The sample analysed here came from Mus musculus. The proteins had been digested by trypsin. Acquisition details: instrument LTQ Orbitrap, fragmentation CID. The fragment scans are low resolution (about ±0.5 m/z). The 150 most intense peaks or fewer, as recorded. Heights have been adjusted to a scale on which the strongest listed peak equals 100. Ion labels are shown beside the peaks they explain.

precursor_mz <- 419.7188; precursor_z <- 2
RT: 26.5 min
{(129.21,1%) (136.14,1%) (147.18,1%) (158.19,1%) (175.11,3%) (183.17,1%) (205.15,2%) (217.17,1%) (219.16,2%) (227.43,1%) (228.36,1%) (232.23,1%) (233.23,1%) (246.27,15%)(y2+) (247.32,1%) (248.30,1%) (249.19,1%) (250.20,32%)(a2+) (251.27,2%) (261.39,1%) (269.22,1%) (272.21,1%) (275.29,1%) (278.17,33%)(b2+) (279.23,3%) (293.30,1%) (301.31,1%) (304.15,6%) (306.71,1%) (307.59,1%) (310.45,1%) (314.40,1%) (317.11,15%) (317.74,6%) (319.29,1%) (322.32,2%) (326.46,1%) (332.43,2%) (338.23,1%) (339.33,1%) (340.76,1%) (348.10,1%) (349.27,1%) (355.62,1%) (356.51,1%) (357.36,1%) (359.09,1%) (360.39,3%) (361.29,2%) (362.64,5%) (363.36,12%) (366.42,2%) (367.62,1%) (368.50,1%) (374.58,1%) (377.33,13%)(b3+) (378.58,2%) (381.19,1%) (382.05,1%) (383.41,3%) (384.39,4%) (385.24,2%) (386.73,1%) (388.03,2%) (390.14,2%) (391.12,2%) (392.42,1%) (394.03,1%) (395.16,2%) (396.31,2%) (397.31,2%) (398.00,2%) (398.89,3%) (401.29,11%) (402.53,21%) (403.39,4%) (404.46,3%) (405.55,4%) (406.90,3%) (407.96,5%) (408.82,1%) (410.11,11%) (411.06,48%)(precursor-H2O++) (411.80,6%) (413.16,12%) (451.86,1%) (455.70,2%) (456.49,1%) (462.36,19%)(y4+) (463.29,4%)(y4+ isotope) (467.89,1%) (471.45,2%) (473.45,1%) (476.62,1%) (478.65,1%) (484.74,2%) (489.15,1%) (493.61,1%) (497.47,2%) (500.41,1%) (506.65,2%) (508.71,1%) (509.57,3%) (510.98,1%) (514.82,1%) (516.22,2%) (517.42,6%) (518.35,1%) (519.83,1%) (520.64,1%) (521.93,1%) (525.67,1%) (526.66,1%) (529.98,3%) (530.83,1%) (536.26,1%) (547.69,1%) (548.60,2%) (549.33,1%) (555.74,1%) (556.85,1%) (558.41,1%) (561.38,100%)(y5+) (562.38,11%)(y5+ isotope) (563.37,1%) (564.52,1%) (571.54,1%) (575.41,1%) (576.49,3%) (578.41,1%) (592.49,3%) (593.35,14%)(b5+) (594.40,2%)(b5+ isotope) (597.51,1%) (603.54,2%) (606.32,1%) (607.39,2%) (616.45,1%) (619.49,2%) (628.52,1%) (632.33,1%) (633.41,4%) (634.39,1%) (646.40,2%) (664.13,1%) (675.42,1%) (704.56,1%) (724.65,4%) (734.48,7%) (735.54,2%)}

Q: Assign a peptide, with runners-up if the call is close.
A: {"NYVTDVK": "firm"}

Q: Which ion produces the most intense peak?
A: The peak at m/z 561.38 is y5+: the last 5 residues (VTDVK), charge 1+.

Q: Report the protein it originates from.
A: Teneurin-2 (Tenm2, Q9WTS5), residues 2464 to 2470.

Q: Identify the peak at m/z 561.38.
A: m/z 561.38 is assigned as y5+, that is, the last 5 residues (VTDVK), charge 1+.

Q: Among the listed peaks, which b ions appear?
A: b2, b3 and b5.